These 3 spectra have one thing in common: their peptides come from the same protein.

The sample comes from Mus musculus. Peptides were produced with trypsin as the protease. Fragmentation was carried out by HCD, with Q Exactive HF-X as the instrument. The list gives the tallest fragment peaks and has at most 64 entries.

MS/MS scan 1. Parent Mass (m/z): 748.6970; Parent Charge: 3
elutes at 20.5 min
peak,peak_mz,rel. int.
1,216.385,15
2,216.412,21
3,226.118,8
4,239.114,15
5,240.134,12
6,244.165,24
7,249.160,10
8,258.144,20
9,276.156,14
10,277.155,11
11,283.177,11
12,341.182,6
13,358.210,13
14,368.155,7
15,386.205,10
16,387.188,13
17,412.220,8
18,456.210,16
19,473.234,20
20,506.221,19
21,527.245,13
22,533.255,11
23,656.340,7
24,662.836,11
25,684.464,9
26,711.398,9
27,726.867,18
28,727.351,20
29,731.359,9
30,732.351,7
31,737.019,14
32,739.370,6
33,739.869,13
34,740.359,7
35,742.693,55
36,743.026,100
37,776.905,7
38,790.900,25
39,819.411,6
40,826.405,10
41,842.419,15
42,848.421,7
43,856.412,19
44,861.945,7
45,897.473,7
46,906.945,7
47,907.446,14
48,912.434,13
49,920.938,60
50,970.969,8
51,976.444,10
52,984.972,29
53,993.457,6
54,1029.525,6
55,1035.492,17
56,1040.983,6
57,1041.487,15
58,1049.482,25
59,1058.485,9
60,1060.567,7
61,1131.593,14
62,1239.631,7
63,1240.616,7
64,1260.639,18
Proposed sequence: QLREEQQRQQQQMEQEK
Reliability: secure, 99%
Other contenders: none close
What each peak is:
258.144 y2-H2O
276.156 y2
386.205 y3-H2O
387.188 y3-NH3
533.255 y4
656.340 b5
662.836 b10^2
726.867 b11^2
742.693 parent-H2O^3
743.026 parent-NH3^3
790.900 b12^2
856.412 b13^2
912.434 b14-NH3^2
920.938 b14^2
976.444 b15-NH3^2
984.972 b15^2
993.457 y15-NH3^2
1040.983 b16-NH3^2
1041.487 b16-NH3^2 M+1
1049.482 b16^2

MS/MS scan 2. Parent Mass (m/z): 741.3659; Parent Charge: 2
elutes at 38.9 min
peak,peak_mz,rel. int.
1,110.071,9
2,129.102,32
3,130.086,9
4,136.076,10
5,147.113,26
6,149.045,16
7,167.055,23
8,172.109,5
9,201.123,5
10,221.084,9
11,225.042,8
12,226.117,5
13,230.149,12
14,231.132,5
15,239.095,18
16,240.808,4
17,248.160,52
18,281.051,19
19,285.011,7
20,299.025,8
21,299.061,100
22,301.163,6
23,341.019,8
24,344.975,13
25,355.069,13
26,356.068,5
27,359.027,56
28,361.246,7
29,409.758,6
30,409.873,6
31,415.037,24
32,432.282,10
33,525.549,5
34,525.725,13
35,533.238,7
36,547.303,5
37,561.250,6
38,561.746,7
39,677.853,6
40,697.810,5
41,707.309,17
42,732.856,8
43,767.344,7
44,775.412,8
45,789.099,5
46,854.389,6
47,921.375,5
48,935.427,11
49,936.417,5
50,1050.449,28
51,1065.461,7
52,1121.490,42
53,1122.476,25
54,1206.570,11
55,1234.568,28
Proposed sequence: SGRQYDIDDAITK
Reliability: secure, 99%
Other contenders: none close
What each peak is:
129.102 y1-H2O
130.086 y1-NH3
136.076 imm. Y
147.113 y1
230.149 y2-H2O
231.132 y2-NH3
248.160 y2
301.163 b3
361.246 y3
432.282 y4
525.725 b9^2
547.303 y5
561.250 b10^2
561.746 b10^2 M+1
707.309 b6
732.856 parent-NH3^2
775.412 y7
935.427 b8
1050.449 b9
1121.490 b10
1206.570 a11
1234.568 b11

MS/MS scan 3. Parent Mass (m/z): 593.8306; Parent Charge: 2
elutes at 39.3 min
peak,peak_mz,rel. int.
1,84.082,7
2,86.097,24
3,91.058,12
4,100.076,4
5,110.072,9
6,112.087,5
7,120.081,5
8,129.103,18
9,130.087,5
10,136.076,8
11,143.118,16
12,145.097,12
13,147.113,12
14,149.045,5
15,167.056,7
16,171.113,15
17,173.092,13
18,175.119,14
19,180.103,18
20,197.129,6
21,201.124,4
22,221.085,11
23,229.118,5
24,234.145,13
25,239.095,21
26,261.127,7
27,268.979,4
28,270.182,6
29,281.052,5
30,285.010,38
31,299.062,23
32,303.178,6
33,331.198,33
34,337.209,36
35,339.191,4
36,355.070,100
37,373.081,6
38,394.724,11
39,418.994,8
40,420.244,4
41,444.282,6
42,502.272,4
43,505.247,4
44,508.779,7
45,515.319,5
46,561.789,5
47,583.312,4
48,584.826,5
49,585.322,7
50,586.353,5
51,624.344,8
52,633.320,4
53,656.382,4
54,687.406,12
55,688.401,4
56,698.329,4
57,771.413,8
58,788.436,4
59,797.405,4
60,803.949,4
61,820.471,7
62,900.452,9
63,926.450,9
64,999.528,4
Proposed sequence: GLVEDTLRQR
Reliability: secure, 99%
Other contenders: none close
What each peak is:
86.097 imm. L/I
112.087 imm. R-NH3
143.118 a2
171.113 b2
175.119 y1
270.182 b3
303.178 y2
337.209 y5^2
394.724 y6^2
508.779 y8^2
584.826 parent-H2O^2
585.322 parent-NH3^2
656.382 y5-NH3
771.413 y6-NH3
788.436 y6
900.452 y7-NH3
999.528 y8-NH3
Probable co-eluting peptide: ATPRPTPVNSATAALPSK/3 at m/z 593.66, with y1 147.113, b2 173.092, y2 234.145, y3 331.198, y4 444.282, y5 515.319, y6 586.353, b6 624.344, y7 687.406, b8 820.471

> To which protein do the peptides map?
Plectin (Plec, Q9QXS1).